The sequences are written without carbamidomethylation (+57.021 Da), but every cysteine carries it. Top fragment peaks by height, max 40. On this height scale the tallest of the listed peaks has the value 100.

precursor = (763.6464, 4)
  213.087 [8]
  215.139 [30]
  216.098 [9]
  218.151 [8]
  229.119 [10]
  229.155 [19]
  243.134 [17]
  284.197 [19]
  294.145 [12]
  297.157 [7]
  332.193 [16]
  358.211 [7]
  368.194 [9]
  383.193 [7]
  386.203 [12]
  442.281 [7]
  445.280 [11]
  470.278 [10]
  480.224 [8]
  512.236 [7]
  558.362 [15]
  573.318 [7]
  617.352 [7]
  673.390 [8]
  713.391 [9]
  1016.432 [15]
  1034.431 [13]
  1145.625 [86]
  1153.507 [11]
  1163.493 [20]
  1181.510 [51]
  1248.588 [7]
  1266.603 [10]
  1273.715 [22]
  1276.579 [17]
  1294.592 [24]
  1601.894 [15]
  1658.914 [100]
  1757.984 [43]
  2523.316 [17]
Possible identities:
* ELASQPDVDGFLVGGASLKPEFVDIINAK + a sodium ion in place of a proton (+21.982 Da) (site open) (confidence 0.90)
Organism: Mus musculus
Peak identities: int PD = 213.087; a(2) = 215.139; int SQ = 216.098; y(2) = 218.151; int DI = 229.119; b(2) = 243.134; y(3) = 332.193; b(4)-H2O = 383.193; y(4) = 445.280; b(5)-NH3 = 512.236; y(5) = 558.362; y(10) 2+ = 573.318; y(6) = 673.390; b(10)-H2O = 1016.432; y(10) = 1145.625; b(11)-H2O = 1163.493; b(11) = 1181.510; a(12) = 1266.603; y(11) = 1273.715; b(12)-H2O = 1276.579; b(12) = 1294.592; y(15) = 1601.894; y(16) = 1658.914; y(17) = 1757.984; y(24) = 2523.316

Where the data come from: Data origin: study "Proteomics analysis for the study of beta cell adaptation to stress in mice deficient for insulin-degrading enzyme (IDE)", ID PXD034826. Sample: Mus musculus. Experimental condition: strain: NOD; material: pancreatic islets. The digest was prepared with trypsin. Instrument | timsTOF. Where isotope peaks gave a fragment's charge, it was converted to its singly charged m/z.